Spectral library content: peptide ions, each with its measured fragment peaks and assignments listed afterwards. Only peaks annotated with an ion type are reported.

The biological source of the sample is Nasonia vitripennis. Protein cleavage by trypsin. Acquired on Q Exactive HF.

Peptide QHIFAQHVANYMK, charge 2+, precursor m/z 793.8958
110.071,13 (imm. H);
129.102,30 (y1-H2O);
130.086,10 (y1-NH3);
136.075,9 (imm. Y);
147.112,20 (y1);
248.114,41 (b2-H2O);
249.097,100 (b2-NH3);
266.124,40 (b2);
278.152,21 (y2);
285.155,8 (internal VAN);
361.198,14 (b3-H2O);
362.181,41 (b3-NH3);
379.208,37 (b3);
441.215,14 (y3);
481.255,9 (b8^2);
508.265,11 (b4-H2O);
509.250,17 (b4-NH3);
555.254,14 (y4);
564.786,17 (b10-H2O^2);
565.282,24 (b10-NH3^2);
580.288,11 (b5-NH3);
597.312,8 (b5);
626.295,30 (y5);
646.318,19 (b11-H2O^2);
707.362,7 (b6-H2O);
708.348,12 (b6-NH3);
725.364,22 (b6);
729.869,12 (y12^2);
784.892,60 (p-H2O^2);
785.387,94 (p-NH3^2);
844.420,7 (b7-H2O);
845.407,20 (b7-NH3);
862.423,31 (b7);
944.471,10 (b8-NH3);
990.482,14 (y8);
1015.516,8 (b9-NH3);
1061.515,37 (y9);
1129.557,12 (b10-NH3);
1208.586,59 (y10);
1304.631,9 (y11-NH3);
1321.672,36 (y11)
Confidence: almost certain, 99%

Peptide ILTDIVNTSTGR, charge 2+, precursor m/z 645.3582
175.119,13 (y1);
185.165,12 (internal IV-CO);
199.180,91 (a2);
213.161,6 (internal IV);
215.140,7 (internal LT);
217.081,8 (internal TD);
227.175,55 (b2);
312.155,6 (internal LTD-H2O);
328.223,7 (b3);
330.166,24 (internal LTD);
420.220,10 (y4);
425.241,7 (b4-H2O);
429.234,6 (internal TDIV);
443.250,24 (b4);
521.267,12 (y5);
618.286,6 (y6-NH3);
635.311,52 (y6);
734.378,71 (y7);
847.464,26 (y8);
962.490,33 (y9);
1063.536,100 (y10);
1176.631,9 (y11)
Confidence: almost certain, 99%